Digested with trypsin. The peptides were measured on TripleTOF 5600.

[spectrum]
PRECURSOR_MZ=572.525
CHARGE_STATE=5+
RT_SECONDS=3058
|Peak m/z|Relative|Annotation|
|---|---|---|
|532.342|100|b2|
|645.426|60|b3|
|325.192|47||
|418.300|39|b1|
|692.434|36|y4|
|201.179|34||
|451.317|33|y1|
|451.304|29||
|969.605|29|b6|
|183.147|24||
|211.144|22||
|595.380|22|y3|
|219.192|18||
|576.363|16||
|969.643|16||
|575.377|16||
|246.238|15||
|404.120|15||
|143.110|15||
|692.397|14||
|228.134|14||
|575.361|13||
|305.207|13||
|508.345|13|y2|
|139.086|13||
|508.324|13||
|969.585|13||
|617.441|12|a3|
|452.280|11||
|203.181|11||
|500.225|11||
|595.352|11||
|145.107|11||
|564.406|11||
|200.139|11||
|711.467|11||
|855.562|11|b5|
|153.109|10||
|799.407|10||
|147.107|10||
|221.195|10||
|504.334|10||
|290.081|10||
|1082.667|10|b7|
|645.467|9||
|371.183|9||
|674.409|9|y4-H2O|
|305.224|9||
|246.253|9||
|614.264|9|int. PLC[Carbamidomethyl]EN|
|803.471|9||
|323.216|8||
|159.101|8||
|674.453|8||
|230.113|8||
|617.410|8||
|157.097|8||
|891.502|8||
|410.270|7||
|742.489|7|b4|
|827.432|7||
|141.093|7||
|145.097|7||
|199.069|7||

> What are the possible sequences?
[iTRAQ8plex]-LNLPINIVGLAPLC[Carbamidomethyl]ENMPSGK[iTRAQ8plex] (0.99)

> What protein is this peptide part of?
Cytosol aminopeptidase (LAP3, A0ABI7ZES9), residues 340 to 360.

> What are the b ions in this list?
b1, b2, b3, b4, b5, b6 and b7.

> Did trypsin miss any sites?
None present.